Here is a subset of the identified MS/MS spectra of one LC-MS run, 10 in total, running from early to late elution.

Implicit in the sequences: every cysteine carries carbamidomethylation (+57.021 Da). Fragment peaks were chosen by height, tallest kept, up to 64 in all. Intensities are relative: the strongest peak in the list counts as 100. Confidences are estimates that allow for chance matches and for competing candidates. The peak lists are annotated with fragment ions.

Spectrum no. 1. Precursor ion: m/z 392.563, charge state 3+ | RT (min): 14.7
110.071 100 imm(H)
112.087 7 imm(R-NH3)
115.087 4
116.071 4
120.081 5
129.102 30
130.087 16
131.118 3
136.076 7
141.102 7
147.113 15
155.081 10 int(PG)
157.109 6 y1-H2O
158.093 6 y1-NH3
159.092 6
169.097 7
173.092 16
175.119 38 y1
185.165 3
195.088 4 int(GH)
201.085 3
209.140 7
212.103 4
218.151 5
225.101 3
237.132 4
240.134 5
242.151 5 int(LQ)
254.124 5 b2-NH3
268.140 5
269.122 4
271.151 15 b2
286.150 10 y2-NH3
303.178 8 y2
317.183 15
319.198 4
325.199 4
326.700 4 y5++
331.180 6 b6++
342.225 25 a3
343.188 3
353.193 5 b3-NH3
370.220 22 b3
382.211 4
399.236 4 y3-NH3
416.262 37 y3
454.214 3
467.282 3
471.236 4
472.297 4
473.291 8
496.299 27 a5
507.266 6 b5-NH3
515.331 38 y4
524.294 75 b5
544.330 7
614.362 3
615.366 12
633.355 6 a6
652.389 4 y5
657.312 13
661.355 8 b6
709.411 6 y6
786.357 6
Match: RNVPGHVLQR
ID confidence: very high
Competing matches: nothing close
Modified residues: none | Monoisotopic mass: 1174.6683 Da | Matched intensity: 65%

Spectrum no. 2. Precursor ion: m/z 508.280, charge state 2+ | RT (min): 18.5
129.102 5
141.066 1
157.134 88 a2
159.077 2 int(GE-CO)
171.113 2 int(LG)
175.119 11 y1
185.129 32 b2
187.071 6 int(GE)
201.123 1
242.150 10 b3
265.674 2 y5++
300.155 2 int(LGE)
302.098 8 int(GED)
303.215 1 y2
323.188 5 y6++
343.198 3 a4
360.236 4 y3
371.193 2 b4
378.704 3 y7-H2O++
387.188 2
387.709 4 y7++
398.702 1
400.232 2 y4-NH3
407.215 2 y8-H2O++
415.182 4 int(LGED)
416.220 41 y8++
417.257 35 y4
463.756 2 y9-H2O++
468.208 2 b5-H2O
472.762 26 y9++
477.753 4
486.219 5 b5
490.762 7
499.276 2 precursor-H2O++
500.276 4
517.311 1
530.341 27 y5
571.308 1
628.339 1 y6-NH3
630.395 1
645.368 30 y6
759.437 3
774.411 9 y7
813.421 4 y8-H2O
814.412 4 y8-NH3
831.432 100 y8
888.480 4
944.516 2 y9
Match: ALGEDIGGKR
ID confidence: very high
Competing matches: nothing close
Modified residues: none | Monoisotopic mass: 1014.5458 Da | Matched intensity: 93%

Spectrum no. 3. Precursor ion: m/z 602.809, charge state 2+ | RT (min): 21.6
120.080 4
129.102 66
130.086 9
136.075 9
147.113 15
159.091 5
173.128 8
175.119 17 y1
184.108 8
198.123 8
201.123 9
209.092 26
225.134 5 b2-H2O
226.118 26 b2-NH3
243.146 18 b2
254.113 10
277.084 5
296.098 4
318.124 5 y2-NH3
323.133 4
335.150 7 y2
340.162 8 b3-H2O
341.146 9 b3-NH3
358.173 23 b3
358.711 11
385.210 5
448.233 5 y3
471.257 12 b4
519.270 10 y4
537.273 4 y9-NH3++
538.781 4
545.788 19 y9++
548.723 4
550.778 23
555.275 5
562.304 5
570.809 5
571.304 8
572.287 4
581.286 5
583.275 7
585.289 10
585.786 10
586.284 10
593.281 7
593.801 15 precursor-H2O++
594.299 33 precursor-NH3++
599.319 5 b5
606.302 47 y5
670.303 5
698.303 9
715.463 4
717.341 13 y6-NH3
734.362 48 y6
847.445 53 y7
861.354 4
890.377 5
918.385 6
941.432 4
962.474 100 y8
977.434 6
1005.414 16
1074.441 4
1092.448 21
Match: NKDIQSALCR
ID confidence: very high
Competing matches: nothing close
Modified residues: only the fixed ones | Monoisotopic mass: 1203.6030 Da | Matched intensity: 55%

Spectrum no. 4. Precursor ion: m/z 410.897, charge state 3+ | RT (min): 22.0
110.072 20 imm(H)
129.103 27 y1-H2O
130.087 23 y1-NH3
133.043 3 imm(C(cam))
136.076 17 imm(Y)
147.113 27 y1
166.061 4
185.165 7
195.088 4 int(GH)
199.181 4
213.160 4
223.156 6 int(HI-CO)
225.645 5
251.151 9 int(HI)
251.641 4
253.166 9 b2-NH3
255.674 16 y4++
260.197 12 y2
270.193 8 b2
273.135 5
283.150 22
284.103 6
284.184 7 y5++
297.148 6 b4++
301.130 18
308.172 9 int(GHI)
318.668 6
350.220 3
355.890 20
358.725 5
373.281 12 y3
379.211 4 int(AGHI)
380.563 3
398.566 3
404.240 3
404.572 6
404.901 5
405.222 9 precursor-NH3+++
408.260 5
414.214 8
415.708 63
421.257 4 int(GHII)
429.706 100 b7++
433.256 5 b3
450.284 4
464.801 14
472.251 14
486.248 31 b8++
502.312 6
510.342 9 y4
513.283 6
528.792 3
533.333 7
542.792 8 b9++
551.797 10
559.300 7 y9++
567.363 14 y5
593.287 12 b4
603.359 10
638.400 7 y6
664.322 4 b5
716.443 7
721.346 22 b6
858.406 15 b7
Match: LRYCAGHIIK
ID confidence: very high
Competing matches: nothing close
Modified residues: only the fixed ones | Monoisotopic mass: 1229.6703 Da | Matched intensity: 62%
Another precursor seems to contribute: YHLVLTQRAK (3+), giving 301.13 (b2), 414.21 (b3), 502.31 (y4), 513.28 (b4), 603.36 (y5), 716.44 (y6)

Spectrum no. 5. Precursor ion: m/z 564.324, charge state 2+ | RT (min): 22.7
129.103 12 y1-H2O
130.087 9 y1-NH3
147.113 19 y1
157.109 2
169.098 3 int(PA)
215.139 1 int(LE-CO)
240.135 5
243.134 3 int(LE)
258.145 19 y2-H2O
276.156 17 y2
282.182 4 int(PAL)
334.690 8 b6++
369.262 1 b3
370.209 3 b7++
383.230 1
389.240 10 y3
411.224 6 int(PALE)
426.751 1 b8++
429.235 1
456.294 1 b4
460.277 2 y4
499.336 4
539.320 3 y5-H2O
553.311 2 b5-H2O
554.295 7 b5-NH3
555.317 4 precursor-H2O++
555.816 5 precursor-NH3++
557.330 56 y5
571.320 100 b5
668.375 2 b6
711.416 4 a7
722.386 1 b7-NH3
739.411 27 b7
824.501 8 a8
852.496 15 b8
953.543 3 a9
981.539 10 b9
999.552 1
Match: RLVSDPALEK
ID confidence: very high
Competing matches: nothing close
Modified residues: none | Monoisotopic mass: 1126.6346 Da | Matched intensity: 96%

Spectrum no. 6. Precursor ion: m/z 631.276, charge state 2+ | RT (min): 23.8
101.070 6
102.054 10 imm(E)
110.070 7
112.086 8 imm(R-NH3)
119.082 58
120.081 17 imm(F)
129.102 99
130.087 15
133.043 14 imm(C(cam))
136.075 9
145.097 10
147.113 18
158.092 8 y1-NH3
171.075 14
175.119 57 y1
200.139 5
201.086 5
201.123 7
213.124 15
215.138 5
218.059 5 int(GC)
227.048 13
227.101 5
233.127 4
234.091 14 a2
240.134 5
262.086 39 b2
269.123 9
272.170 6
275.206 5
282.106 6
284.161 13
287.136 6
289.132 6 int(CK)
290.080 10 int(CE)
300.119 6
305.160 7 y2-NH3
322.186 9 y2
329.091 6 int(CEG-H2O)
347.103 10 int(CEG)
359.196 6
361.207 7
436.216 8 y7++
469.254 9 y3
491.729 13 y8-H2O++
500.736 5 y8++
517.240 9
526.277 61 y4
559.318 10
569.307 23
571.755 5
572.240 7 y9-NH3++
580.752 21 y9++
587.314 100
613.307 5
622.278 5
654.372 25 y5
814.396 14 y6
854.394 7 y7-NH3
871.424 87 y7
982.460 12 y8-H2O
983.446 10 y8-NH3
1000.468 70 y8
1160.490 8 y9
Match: TCEGCKGFFR
ID confidence: very high
Competing matches: nothing close
Modified residues: only the fixed ones | Monoisotopic mass: 1260.5380 Da | Matched intensity: 53%

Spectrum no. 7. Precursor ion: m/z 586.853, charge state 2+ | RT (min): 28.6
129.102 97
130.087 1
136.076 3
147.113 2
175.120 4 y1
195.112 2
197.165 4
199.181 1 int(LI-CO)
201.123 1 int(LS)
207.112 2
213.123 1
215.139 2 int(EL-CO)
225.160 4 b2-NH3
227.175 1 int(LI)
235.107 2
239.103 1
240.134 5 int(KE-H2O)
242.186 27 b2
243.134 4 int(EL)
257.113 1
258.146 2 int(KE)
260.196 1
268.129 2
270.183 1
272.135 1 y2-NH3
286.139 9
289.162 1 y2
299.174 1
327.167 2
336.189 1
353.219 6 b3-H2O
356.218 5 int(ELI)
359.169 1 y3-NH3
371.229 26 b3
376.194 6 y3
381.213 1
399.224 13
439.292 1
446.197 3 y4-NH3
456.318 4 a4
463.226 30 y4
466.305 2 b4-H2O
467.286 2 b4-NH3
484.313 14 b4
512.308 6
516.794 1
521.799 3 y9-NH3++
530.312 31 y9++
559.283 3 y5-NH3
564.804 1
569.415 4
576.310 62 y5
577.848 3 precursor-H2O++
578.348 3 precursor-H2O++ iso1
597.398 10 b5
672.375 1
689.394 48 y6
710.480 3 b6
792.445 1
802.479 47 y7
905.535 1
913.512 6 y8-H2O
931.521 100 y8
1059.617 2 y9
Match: LKELILSSNR
ID confidence: very high
Competing matches: nothing close
Modified residues: none | Monoisotopic mass: 1171.6925 Da | Matched intensity: 74%

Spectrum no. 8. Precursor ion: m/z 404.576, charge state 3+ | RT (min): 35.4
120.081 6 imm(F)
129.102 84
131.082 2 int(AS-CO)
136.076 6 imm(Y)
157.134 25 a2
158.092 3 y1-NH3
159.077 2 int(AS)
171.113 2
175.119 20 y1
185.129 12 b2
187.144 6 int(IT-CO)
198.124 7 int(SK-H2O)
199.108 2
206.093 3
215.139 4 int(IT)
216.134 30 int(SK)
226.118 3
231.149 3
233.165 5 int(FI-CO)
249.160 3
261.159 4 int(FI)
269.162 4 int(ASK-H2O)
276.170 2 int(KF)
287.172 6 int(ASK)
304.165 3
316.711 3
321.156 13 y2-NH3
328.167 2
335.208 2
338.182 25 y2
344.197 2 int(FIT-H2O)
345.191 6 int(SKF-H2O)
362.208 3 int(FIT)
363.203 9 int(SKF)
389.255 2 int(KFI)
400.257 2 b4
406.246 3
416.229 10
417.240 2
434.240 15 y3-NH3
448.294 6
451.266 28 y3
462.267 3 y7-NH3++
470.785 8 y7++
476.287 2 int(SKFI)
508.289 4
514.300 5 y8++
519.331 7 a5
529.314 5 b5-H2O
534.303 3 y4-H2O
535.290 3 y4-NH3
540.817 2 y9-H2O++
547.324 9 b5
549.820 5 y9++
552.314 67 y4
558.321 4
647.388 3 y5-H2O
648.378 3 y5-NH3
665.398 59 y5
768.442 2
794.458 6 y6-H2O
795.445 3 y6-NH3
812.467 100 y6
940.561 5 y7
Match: LASKFITLYR
ID confidence: very high
Competing matches: nothing close
Modified residues: none | Monoisotopic mass: 1210.7074 Da | Matched intensity: 80%

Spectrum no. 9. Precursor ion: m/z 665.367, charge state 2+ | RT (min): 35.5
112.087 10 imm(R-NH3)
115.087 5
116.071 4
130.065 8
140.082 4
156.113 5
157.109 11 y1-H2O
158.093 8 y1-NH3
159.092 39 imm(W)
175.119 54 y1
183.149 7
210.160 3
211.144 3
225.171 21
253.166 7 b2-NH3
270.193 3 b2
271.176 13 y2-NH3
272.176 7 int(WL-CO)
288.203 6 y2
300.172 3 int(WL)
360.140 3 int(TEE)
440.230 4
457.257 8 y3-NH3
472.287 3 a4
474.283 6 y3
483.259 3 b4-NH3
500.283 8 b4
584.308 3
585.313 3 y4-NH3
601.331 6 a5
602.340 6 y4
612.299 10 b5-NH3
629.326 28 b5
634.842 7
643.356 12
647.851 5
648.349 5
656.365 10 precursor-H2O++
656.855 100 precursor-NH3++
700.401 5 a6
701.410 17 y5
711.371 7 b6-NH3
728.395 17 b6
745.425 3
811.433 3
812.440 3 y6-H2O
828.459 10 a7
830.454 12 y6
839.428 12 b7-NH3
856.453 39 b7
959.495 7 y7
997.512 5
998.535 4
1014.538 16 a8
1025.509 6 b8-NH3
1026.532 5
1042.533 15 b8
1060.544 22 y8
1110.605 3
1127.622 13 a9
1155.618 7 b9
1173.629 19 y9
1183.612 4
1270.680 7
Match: RLTEEVQWLR
ID confidence: very high
Competing matches: nothing close
Modified residues: none | Monoisotopic mass: 1328.7201 Da | Matched intensity: 82%

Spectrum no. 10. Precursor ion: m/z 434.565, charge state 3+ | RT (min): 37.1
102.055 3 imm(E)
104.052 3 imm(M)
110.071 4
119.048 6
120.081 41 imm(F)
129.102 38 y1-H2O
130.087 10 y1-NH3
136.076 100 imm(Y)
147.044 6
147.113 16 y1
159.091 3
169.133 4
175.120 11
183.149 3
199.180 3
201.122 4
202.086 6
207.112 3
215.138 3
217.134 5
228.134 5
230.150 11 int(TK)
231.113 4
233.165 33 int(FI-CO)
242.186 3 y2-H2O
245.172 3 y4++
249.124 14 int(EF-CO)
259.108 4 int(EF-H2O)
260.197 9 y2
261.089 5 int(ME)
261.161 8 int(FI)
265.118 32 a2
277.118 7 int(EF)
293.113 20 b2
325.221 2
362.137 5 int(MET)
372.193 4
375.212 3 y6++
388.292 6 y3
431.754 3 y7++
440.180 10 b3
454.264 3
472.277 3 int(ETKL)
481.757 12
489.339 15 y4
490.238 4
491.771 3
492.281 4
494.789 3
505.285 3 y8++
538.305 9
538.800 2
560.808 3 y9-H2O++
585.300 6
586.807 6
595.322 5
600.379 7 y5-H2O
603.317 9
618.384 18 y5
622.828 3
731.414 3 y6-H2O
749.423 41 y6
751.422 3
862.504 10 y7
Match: YEFIMETKLK
ID confidence: very high
Competing matches: nothing close
Modified residues: none | Monoisotopic mass: 1300.6737 Da | Matched intensity: 77%

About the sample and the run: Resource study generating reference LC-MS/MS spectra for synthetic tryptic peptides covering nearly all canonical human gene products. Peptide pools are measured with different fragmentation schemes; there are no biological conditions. Sample conditions: run type: standard. Note that fragmentation was by HCD. These are synthetic peptides, not a digest.